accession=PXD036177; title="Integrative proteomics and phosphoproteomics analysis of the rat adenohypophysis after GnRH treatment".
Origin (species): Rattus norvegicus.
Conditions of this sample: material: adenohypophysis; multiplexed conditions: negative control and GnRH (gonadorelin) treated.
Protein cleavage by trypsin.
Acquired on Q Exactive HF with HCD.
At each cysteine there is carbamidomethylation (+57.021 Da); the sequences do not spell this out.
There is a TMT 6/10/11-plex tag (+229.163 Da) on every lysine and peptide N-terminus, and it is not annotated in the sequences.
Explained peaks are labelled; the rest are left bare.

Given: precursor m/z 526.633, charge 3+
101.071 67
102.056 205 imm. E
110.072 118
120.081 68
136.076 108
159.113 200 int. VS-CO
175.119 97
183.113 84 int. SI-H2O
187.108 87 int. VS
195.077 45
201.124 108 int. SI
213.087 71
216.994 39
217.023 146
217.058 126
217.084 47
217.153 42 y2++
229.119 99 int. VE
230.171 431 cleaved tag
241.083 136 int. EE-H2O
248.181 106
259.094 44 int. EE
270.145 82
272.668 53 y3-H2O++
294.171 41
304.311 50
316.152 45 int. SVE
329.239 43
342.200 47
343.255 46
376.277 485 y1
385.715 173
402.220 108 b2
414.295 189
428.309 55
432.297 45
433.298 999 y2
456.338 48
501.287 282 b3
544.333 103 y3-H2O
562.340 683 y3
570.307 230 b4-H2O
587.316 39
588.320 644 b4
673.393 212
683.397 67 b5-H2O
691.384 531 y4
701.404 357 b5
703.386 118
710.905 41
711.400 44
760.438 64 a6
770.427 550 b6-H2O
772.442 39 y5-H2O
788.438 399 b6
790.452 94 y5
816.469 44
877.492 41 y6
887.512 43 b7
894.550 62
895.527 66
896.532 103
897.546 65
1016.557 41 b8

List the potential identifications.
GDVSISVEEGK
Probability correct: 99%
Could also be: none in contention

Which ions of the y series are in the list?
y1, y2, y3, y4, y5 and y6.

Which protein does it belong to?
Bifunctional glutamate/proline--tRNA ligase (Eprs1, A0A8I6GJ92), residues 26 to 36 (not unique: other genes encoding it, 1).